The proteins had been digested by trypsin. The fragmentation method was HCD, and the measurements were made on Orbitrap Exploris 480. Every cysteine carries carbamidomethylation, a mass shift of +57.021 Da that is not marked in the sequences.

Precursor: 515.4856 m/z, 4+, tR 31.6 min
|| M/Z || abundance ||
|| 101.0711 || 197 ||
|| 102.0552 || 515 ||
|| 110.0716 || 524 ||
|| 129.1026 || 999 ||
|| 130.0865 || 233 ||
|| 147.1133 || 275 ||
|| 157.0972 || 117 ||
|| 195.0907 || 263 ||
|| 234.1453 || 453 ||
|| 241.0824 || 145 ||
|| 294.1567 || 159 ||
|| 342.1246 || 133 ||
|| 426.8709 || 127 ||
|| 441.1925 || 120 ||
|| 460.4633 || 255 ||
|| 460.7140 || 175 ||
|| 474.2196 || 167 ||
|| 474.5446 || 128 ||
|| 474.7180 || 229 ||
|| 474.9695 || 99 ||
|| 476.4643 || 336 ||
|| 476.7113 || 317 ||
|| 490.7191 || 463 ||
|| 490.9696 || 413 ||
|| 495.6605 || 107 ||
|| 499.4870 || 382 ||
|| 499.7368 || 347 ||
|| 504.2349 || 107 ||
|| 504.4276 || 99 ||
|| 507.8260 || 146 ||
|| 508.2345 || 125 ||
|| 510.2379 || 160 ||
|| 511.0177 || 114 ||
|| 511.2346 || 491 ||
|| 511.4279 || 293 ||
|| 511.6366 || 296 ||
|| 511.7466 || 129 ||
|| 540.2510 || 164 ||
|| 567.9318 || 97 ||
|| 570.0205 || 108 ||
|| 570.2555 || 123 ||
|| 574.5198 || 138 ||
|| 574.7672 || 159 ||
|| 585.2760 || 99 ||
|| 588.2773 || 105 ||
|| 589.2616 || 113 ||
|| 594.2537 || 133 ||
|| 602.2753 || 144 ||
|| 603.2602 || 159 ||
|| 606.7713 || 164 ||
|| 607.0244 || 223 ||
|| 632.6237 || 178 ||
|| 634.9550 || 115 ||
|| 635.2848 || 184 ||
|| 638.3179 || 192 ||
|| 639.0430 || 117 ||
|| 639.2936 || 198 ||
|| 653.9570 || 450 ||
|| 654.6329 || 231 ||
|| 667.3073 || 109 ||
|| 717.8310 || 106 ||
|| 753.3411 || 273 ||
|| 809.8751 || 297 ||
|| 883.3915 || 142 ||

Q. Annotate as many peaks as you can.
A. 147.11 y1; 234.15 y2; 638.32 y5; 753.34 y6; 474.22 y8 2+; 603.26 y10 2+; 667.31 y11 2+; 717.83 y12 2+; 809.88 y14 2+; 540.25 y14 3+; 883.39 y15 2+; 589.26 y15 3+; 634.96 y16 3+; 476.46 y16 4+; 653.96 y17 3+; 490.72 y17 4+; 157.10 b2; 294.16 b3; 441.19 b4; 474.54 b13 3+; 130.09 y1-NH3; 594.25 y10-H2O 2+; 129.10 a2; 499.49 precursor-CH4SO 4+; 511.23 precursor-NH3 4+; 342.12 internal GHM(ox); 101.07 immonium Q; 102.06 immonium E; 110.07 immonium H; 476.71 y16 4+ M+1; 490.97 y17 4+ M+1; 499.74 precursor-CH4SO 4+ M+1; 635.28 y16 3+ M+1

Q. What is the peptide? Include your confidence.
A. VGHM(ox)PSTKEEGHDFQESK, very strong, 99%